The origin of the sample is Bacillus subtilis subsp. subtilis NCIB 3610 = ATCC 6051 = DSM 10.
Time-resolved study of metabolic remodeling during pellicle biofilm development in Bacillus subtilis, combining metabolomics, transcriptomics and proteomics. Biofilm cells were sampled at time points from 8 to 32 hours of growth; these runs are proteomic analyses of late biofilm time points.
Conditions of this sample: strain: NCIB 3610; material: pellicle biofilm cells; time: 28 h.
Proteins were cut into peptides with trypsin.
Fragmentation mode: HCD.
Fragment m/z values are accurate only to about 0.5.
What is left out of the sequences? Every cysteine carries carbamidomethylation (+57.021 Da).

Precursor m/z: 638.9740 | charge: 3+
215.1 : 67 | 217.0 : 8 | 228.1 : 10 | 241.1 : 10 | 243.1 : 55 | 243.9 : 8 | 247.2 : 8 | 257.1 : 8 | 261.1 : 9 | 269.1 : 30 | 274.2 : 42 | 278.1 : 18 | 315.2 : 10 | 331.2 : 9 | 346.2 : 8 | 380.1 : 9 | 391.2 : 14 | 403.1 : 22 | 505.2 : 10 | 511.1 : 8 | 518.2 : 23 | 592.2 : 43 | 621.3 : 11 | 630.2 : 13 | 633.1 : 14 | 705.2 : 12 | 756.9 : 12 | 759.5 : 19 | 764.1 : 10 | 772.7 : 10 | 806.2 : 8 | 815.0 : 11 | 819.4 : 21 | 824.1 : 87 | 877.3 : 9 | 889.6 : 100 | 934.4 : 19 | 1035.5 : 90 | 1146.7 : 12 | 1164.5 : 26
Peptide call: HMELLREELMDDEVR
Assignment confidence: confident, 99%
Also possible: nothing close
Calculated mass: 1913.8975 Da | Error: +1.4 ppm | Explained intensity: 46% | Bonds covered: 10 of 14 | Source protein: ECF RNA polymerase sigma factor SigX (sigX, P35165) | Measured neutral mass: 1913.900 Da | Residues whose order the peaks leave open: L5-R6, M10-D11, V14-R15
Labelled peaks:
215.1 : 67 = n/a | 217.0 : 8 = n/a | 228.1 : 10 = n/a | 241.1 : 10 = a(2) | 243.1 : 55 = n/a | 243.9 : 8 = n/a | 247.2 : 8 = b(4)-H2O++ | 257.1 : 8 = y(2)-NH3 | 261.1 : 9 = n/a | 269.1 : 30 = b(2) | 274.2 : 42 = y(2) | 278.1 : 18 = n/a | 315.2 : 10 = n/a | 331.2 : 9 = n/a | 346.2 : 8 = n/a | 380.1 : 9 = b(3)-H2O | 391.2 : 14 = b(6)++ | 403.1 : 22 = y(3) | 505.2 : 10 = n/a | 511.1 : 8 = b(4) | 518.2 : 23 = y(4) | 592.2 : 43 = n/a | 621.3 : 11 = n/a | 630.2 : 13 = n/a | 633.1 : 14 = n/a | 705.2 : 12 = n/a | 756.9 : 12 = b(12)++ | 759.5 : 19 = y(12)++ | 764.1 : 10 = y(6) | 772.7 : 10 = n/a | 806.2 : 8 = n/a | 815.0 : 11 = y(13)-H2O++ | 819.4 : 21 = n/a | 824.1 : 87 = y(13)++ | 877.3 : 9 = y(7) | 889.6 : 100 = y(14)++ | 934.4 : 19 = n/a | 1035.5 : 90 = n/a | 1146.7 : 12 = n/a | 1164.5 : 26 = n/a